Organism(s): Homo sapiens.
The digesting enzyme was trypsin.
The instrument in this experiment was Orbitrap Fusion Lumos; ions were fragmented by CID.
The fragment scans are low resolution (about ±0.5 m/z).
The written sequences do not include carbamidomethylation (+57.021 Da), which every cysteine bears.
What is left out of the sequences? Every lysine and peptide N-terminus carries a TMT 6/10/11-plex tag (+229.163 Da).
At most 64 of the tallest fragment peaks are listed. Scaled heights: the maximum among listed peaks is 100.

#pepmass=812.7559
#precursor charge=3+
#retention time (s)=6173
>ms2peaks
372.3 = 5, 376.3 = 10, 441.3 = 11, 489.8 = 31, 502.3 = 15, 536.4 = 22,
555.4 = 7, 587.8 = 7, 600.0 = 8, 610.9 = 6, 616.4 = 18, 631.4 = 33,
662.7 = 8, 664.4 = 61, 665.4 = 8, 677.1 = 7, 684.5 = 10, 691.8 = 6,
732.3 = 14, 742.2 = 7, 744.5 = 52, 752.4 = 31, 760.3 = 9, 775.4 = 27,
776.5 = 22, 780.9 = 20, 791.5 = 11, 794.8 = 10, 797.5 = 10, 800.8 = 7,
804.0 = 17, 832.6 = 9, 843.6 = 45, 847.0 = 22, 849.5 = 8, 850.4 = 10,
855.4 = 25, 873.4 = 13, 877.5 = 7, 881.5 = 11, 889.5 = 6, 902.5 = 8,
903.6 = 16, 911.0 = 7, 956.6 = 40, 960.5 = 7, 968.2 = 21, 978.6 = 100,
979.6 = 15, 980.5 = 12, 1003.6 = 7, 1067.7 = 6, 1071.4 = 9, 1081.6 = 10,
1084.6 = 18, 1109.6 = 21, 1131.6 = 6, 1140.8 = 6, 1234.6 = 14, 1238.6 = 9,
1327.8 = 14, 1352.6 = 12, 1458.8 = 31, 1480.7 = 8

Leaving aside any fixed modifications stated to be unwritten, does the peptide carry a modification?
No, there is none to report.

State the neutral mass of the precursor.
2435.246 Da, where the mass equals 3 times (m/z − 1.00728).

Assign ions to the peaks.
y4 502.3 | y5 +E 631.4 | y7 +HI 881.5 | y7^2 441.3 | y8 +P 978.6 | y8^2 489.8 | y9 +M 1109.6 | y9^2 555.4 | y10 +E 1238.6 | y11 +N 1352.6 | y11^2 677.1 | y12 +Q 1480.7 | y13^2 +I 797.5 | y15^2 +QV 911.0 | b4 616.4 | b6 +QV 843.6 | b7 +I 956.6 | b8 +Q 1084.6 | b9^2 +N 600.0 | b10 +E 1327.8 | b10^2 664.4 | b11 +M 1458.8 | b14^2 +PHI 903.6 | b15^2 +E 968.2 | b16^2 +A 1003.6 | b18^2 +QQ 1131.6 | y10-18^2 610.9 | a2 372.3 | y6 or b5 744.5 | y14^2 or b13^2 847.0 | y8 iso1 979.6

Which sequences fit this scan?
GITDQVIQNEMPHIEAQQR
ID confidence: 99%

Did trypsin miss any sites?
None were missed.